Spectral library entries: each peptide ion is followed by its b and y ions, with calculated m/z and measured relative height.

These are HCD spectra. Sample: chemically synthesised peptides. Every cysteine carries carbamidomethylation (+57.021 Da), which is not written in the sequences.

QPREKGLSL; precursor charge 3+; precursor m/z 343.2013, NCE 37
132.102 ... 0.95 [y1] / 219.134 ... 0.31 [y2] /
226.119 ... 0.04 [b2] / 348.693 ... 0.08 [b6^2+] /
511.262 ... 1.00 [b4] / 639.357 ... 0.03 [b5] /
696.379 ... 0.11 [b6]

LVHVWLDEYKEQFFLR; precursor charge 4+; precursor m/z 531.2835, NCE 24
175.119 ... 0.03 [y1] / 213.160 ... 0.03 [b2] /
218.139 ... 0.01 [y3^2+] / 288.203 ... 0.07 [y2] /
318.187 ... 0.12 [b5^2+] / 350.219 ... 0.05 [b3] /
374.729 ... 0.09 [b6^2+] / 377.538 ... 0.02 [y8^3+] /
432.242 ... 0.16 [b7^2+] / 435.271 ... 0.13 [y3] /
449.287 ... 0.10 [b4] / 458.894 ... 0.05 [y10^3+] /
484.272 ... 0.07 [y7^2+] / 496.589 ... 0.04 [y11^3+] /
496.764 ... 0.02 [b8^2+] / 514.265 ... 0.02 [b12^3+] /
558.616 ... 0.02 [y12^3+] / 565.803 ... 0.37 [y8^2+] /
582.340 ... 0.07 [y4] / 630.325 ... 0.29 [y9^2+] /
635.366 ... 0.28 [b5] / 637.325 ... 0.07 [y14^3+] /
670.348 ... 0.08 [y15^3+] / 687.838 ... 1.00 [y10^2+] /
710.398 ... 0.03 [y5] / 744.380 ... 0.16 [y11^2+] /
748.450 ... 0.08 [b6] / 770.893 ... 0.06 [b12^2+] /
837.420 ... 0.01 [y12^2+] / 839.441 ... 0.04 [y6] /
844.428 ... 0.02 [b13^2+] / 863.477 ... 0.04 [b7] /
886.954 ... 0.01 [y13^2+] / 992.520 ... 0.01 [b8]

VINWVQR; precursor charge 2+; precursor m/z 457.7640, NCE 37
175.119 ... 0.40 [y1] / 213.160 ... 0.19 [b2] /
303.178 ... 0.15 [y2] / 327.203 ... 0.04 [b3] /
402.246 ... 0.25 [y3] / 588.325 ... 0.28 [y4] /
702.368 ... 1.00 [y5] / 815.452 ... 0.14 [y6]

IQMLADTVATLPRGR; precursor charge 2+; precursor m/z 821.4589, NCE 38
175.119 ... 0.12 [y1] / 232.140 ... 0.07 [y2] /
242.150 ... 1.00 [b2] / 373.190 ... 0.40 [b3] /
485.294 ... 0.12 [y4] / 485.793 ... 0.44 [y9^2+] /
578.825 ... 0.02 [y11^2+] / 598.378 ... 0.03 [y5] /
635.367 ... 0.03 [y12^2+] / 699.426 ... 0.05 [y6] /
700.888 ... 0.11 [y13^2+] / 764.917 ... 0.11 [y14^2+] /
770.463 ... 0.15 [y7] / 869.532 ... 0.07 [y8] /
970.579 ... 0.13 [y9] / 1085.606 ... 0.06 [y10] /
1156.643 ... 0.11 [y11] / 1269.727 ... 0.06 [y12] /
1400.768 ... 0.03 [y13]

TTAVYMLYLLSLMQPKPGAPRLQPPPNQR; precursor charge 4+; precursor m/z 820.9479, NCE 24
203.103 ... 0.35 [b2] / 274.140 ... 0.48 [b3] /
373.208 ... 0.52 [b4] / 418.722 ... 0.04 [y7^2+] /
536.271 ... 0.16 [b5] / 551.650 ... 0.10 [y15^3+] /
594.336 ... 0.13 [y16^3+] / 638.016 ... 0.10 [y17^3+] /
667.312 ... 0.11 [b6] / 675.711 ... 0.07 [y18^3+] /
704.721 ... 0.49 [y19^3+] / 714.397 ... 0.14 [y13^2+] /
742.416 ... 0.38 [y20^3+] / 780.111 ... 0.27 [y21^3+] /
826.971 ... 0.17 [y15^2+] / 834.465 ... 0.83 [y22^3+] /
858.471 ... 0.05 [b23^3+] / 872.160 ... 0.58 [y23^3+] /
915.840 ... 0.59 [y24^3+] / 943.459 ... 0.11 [b8] /
956.520 ... 0.07 [y17^2+] / 970.194 ... 1.00 [y25^3+] /
1003.217 ... 0.23 [y26^3+] / 1004.536 ... 0.12 [b18^2+] /
1026.896 ... 0.32 [y27^3+] / 1056.543 ... 0.08 [b9]

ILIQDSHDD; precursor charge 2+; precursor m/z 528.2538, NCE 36
134.045 ... 0.01 [y1] / 227.175 ... 1.00 [b2] /
249.072 ... 0.04 [y2] / 340.259 ... 0.02 [b3] /
358.628 ... 0.02 [y6^2+] / 386.131 ... 0.91 [y3] /
415.170 ... 0.04 [y7^2+] / 473.163 ... 0.63 [y4] /
588.190 ... 0.69 [y5] / 716.248 ... 0.48 [y6] /
829.332 ... 0.89 [y7] / 942.416 ... 0.26 [y8]

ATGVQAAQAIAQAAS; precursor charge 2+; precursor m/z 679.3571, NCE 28
106.050 ... 0.15 [y1] / 173.092 ... 0.25 [b2] /
177.087 ... 0.35 [y2] / 230.114 ... 0.41 [b3] /
248.124 ... 0.26 [y3] / 329.182 ... 0.38 [b4] /
376.183 ... 0.21 [y4] / 447.220 ... 0.26 [y5] /
457.241 ... 0.32 [b5] / 528.278 ... 0.29 [b6] /
560.304 ... 0.05 [y6] / 599.315 ... 0.29 [b7] /
631.341 ... 0.05 [y7] / 727.373 ... 0.32 [b8] /
759.400 ... 0.06 [y8] / 798.410 ... 0.82 [b9] /
911.495 ... 1.00 [b10] / 982.532 ... 0.37 [b11] /
1110.590 ... 0.27 [b12] / 1181.627 ... 0.10 [b13]

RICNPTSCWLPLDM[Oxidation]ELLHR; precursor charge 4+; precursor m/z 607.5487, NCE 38
175.119 ... 0.35 [y1] / 270.192 ... 0.06 [b2] /
272.637 ... 0.03 [b4^2+] / 312.178 ... 0.16 [y2] /
321.163 ... 0.05 [b5^2+] / 371.687 ... 0.05 [b6^2+] /
407.716 ... 0.03 [y6^2+] / 425.262 ... 0.22 [y3] /
430.223 ... 0.14 [b3] / 465.229 ... 0.05 [y7^2+] /
521.771 ... 0.06 [y8^2+] / 544.266 ... 1.00 [b4] /
570.298 ... 0.51 [y9^2+] / 626.840 ... 0.08 [y10^2+] /
667.389 ... 0.12 [y5] / 742.366 ... 0.07 [b6] /
814.424 ... 0.09 [y6] / 829.398 ... 0.07 [b7] /
929.451 ... 0.14 [y7] / 989.429 ... 0.06 [b8] /
1042.535 ... 0.05 [y8] / 1139.588 ... 0.32 [y9] /
1252.672 ... 0.04 [y10]

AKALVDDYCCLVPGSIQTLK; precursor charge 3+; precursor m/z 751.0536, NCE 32
147.113 ... 0.04 [y1] / 200.139 ... 0.04 [b2] /
260.197 ... 0.01 [y2] / 271.176 ... 0.01 [b3] /
361.245 ... 0.03 [y3] / 384.261 ... 0.01 [b4] /
422.250 ... 0.33 [y8^2+] / 438.727 ... 0.01 [b8^2+] /
471.785 ... 0.01 [y9^2+] / 483.329 ... 0.04 [b5] /
489.303 ... 0.05 [y4] / 518.742 ... 0.02 [b9^2+] /
598.356 ... 0.02 [b6] / 598.757 ... 0.03 [b10^2+] /
602.387 ... 0.02 [y5] / 655.299 ... 0.01 [b11^2+] /
689.419 ... 0.03 [y6] / 713.383 ... 0.05 [b7] /
746.441 ... 0.11 [y7] / 843.493 ... 1.00 [y8] /
876.446 ... 0.04 [b8] / 942.562 ... 0.06 [y9] /
1036.477 ... 0.04 [b9] / 1055.646 ... 0.01 [y10] /
1196.507 ... 0.09 [b10] / 1309.592 ... 0.07 [b11] /
1408.660 ... 0.03 [b12]

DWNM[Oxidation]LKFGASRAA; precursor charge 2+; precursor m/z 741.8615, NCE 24
161.092 ... 0.09 [y2] / 302.114 ... 0.16 [b2] /
340.180 ... 0.55 [y7^2+] / 404.225 ... 0.11 [y4] /
404.227 ... 0.11 [y8^2+] / 416.156 ... 0.16 [b3] /
532.284 ... 0.62 [y6] / 534.287 ... 0.13 [y10^2+] /
563.192 ... 0.26 [b4] / 591.308 ... 0.34 [y11^2+] /
661.819 ... 0.28 [b11^2+] / 676.276 ... 0.16 [b5] /
679.352 ... 0.73 [y7] / 684.348 ... 1.00 [y12^2+] /
697.338 ... 0.49 [b12^2+] / 807.447 ... 0.38 [y8] /
920.531 ... 0.20 [y9] / 951.439 ... 0.14 [b7]

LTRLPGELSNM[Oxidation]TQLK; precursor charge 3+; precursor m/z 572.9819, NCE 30
147.113 ... 0.20 [y1] / 215.139 ... 0.07 [b2] /
242.666 ... 0.01 [b4^2+] / 260.197 ... 0.14 [y2] /
291.192 ... 0.01 [b5^2+] / 318.673 ... 0.01 [y5^2+] /
319.703 ... 0.01 [b6^2+] / 371.240 ... 0.08 [b3] /
375.694 ... 0.04 [y6^2+] / 384.224 ... 0.29 [b7^2+] /
388.255 ... 0.04 [y3] / 419.210 ... 0.07 [y7^2+] /
440.766 ... 0.10 [b8^2+] / 475.752 ... 0.06 [y8^2+] /
489.303 ... 0.15 [y4] / 541.304 ... 0.01 [b10^2+] /
614.821 ... 0.02 [b11^2+] / 617.311 ... 0.02 [y11^2+] /
636.339 ... 0.14 [y5] / 638.398 ... 0.10 [b6] /
750.381 ... 0.28 [y6] / 751.903 ... 0.04 [y13^2+] /
767.441 ... 1.00 [b7] / 802.427 ... 0.15 [y14^2+] /
837.413 ... 0.48 [y7] / 880.525 ... 0.18 [b8] /
950.498 ... 0.06 [y8] / 967.557 ... 0.05 [b9] /
1081.600 ... 0.02 [b10]